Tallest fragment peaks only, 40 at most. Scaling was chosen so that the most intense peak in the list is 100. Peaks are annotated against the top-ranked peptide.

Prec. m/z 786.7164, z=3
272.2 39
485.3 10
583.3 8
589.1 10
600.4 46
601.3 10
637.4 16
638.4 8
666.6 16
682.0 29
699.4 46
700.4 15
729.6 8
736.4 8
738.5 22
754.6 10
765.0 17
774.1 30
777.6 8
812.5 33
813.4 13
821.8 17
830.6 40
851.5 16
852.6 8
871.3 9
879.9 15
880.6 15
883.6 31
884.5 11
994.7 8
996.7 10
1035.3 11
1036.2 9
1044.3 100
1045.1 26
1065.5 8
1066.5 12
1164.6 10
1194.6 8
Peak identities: 272.2 [y2 +PR] | 485.3 [y4 +NV] | 600.4 [y5 +D] | 699.4 [y6 +V] | 812.5 [y7 +L] | 883.6 [y8 +A] | 996.7 [y9 +L] | 682.0 [b12(2+)] | 738.5 [b13(2+) +L] | 774.1 [b14(2+) +A] | 830.6 [b15(2+) +L] | 879.9 [b16(2+) +V] | 994.7 [b18(2+) +DN] | 1044.3 [b19(2+) +V] | 583.3 [y5-17] | 736.4 [b7-17] | 765.0 [b14-18(2+)] | 601.3 [y5 13C] | 700.4 [y6 13C] | 813.4 [y7 13C] | 884.5 [y8 13C]
First choice: HTGLQDTFGC(+57.02)NMLALVDNVPR (probable, 90%)
Elemental formula: C100H160N30O32S2 | Error: +0.7 ppm | Explained intensity: 71% | Bonds covered: 8 of 20 | Source protein: DNA gyrase subunit A (gyrA, U1FDX8) | Residues: 345-365 | Species: Cutibacterium granulosum | Precursor neutral mass: 2357.127 Da | Order taken from the database: H1-M12, P20-R21

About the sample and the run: The material is from Cutibacterium granulosum DSM 20700. Digest: trypsin. Note that the data were acquired on Orbitrap Fusion Lumos with CID fragmentation. Fragment tolerance: 0.5 m/z.